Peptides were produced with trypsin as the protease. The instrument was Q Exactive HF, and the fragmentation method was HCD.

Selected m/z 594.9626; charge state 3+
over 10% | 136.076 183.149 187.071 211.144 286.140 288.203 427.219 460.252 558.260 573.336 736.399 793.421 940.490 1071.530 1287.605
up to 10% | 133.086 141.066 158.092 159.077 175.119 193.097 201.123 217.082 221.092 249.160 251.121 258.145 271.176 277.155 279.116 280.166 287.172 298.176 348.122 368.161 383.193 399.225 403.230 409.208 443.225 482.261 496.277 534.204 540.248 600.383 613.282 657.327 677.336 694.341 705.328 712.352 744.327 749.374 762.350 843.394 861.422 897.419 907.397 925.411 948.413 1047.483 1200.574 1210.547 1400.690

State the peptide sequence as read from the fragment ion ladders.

The precursor sits at m/z 594.9626 with charge 3+, so the neutral mass is 1781.866 Da.

The y ions, taken from the C-terminus, build up from water plus a proton (19.018):
y1 175.119: +156.101 = R
y2 288.203: +113.084 = L/I
y3 403.230: +115.027 = D
y4 460.252: +57.022 = G
y5 573.336: +113.084 = L/I
y6 736.399: +163.063 = Y
y7 793.421: +57.022 = G
y8 940.490: +147.069 = F
y9 1071.530: +131.040 = M
y10 1200.574: +129.044 = E
y11 1287.605: +87.031 = S
y12 1400.690: +113.085 = L/I
Subtract the last y ion from the whole peptide (MH+): 382.18 = residues left unassigned

b ladder, read from the N-terminal end, beginning with a proton (1.007):
b ion 187.071: +186.064 = a gap, perhaps W, or A + D, or E + G
b ion 286.140: +99.069 = V
b ion 383.193: +97.053 = P
b ion 496.277: +113.084 = L/I
b ion 712.352: +216.075 = a gap, perhaps D + T, or E + S
b ion 843.394: +131.042 = M
b ion 1047.483: +204.089 = a gap, perhaps F + G
b ion 1210.547: +163.064 = Y

Result: {186.064}VPLSEMFGYLGDLR, incomplete where a mass is shown. Each L may be isoleucine.

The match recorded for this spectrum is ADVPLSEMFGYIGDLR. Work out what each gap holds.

186.064 = AD (calculated 186.064)
The peptide's calculated mass is 1781.866 Da.

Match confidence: 99%
Explained peaks: 175.119: y1, 288.203: y2, 403.230: y3, 460.252: y4, 573.336: y5, 287.172: y5²⁺, 736.399: y6, 793.421: y7, 940.490: y8, 1071.530: y9, 1200.574: y10, 1287.605: y11, 1400.690: y12, 749.374: y13²⁺, 187.071: b2, 286.140: b3, 383.193: b4, 496.277: b5, 712.352: b7, 843.394: b8, 1047.483: b10, 1210.547: b11, 158.092: y1-NH3, 271.176: y2-NH3, 443.225: y4-NH3, 694.341: b7-H2O, 159.077: a2, 258.145: a3, 183.149: internal PL-CO, 193.097: internal GY-CO, 201.123: internal LS, 211.144: internal PL, 217.082: internal SE, 221.092: internal GY, 249.160: internal YI-CO, 251.121: internal MF-CO, 277.155: internal YI, 279.116: internal MF, 280.166: internal PLS-H2O, 298.176: internal PLS, 348.122: internal SEM, 368.161: internal FGY, 399.225: internal IGDL, 427.219: internal PLSE, 558.260: internal PLSEM, 705.328: internal PLSEMF, 136.076: Y immonium